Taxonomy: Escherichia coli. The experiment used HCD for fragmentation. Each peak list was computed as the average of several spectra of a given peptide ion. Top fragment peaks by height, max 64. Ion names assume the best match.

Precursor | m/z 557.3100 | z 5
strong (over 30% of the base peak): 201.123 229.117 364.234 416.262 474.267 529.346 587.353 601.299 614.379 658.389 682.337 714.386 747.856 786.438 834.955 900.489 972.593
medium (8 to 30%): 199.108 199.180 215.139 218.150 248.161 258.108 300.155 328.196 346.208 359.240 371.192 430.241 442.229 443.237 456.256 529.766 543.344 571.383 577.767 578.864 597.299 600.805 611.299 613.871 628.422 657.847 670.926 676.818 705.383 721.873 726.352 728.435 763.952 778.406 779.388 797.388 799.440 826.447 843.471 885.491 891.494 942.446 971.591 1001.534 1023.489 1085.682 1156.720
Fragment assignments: 218.150 y2, 346.208 y3, 474.267 y4, 587.353 y5, 658.389 y6, 786.438 y7, 843.471 y8, 900.489 y9, 1001.534 y10, 364.234 b3, 714.386 b13++, 799.440 b15++, 834.955 b16++, 891.494 b17++, 201.123 y2-NH3, 328.196 y3-H2O, 456.256 y4-H2O, 826.447 y8-NH3, 442.229 y9-NH3++, 705.383 b13-H2O++, 199.180 a2, 215.139 internal-LT
Leading candidate: LLHGESKKGYINSLGALTGGQALQQAK (99%)
Mods: none | Theoretical neutral mass: 2781.5137 Da | Explained intensity: 41% | Protein match: Isocitrate lyase (aceA, P0A9G6) | Position in protein: 56-82 | Species: Escherichia coli | Residues the ladder does not order: L1-H3, G4-S13, L14-G15, A26-K27